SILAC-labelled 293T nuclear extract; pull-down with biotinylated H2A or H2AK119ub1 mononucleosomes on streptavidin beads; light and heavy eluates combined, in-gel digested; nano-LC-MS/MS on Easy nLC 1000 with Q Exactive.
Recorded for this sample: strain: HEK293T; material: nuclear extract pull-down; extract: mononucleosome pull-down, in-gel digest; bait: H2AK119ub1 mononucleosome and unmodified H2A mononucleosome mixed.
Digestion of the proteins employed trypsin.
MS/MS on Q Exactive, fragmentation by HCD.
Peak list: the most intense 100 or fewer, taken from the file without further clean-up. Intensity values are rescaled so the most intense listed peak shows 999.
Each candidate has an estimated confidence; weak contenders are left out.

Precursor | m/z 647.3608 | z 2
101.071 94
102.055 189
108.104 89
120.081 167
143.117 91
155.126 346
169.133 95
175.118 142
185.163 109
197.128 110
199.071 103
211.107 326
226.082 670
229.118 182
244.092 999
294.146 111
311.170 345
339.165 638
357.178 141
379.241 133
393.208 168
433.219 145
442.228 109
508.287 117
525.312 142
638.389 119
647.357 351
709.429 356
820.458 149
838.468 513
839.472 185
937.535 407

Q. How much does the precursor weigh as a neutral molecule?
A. That works out to 1292.707 Da: (m/z − 1.00728) × 2.

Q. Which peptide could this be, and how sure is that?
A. ENLVEALQELK[Label:13C(6)15N(2)] (99%)

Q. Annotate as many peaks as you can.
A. 101.07 imm(Q) | 102.06 a1 | 155.13 y1 | 211.11 internal-VE-H2O | 226.08 b2-H2O | 229.12 internal-VE | 244.09 b2 | 339.17 b3-H2O | 357.18 b3 | 379.24 y3-H2O | 442.23 internal-EALQ | 508.29 y4-NH3 | 525.31 y4 | 638.39 y5 | 647.36 parent++ | 709.43 y6 | 820.46 y7-H2O | 838.47 y7 | 839.47 y7 isotope | 937.54 y8

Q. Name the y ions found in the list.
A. y1, y4, y5, y6, y7 and y8.

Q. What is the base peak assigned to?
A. That peak, m/z 244.092, is b2: the first 2 residues (EN), charge 1+.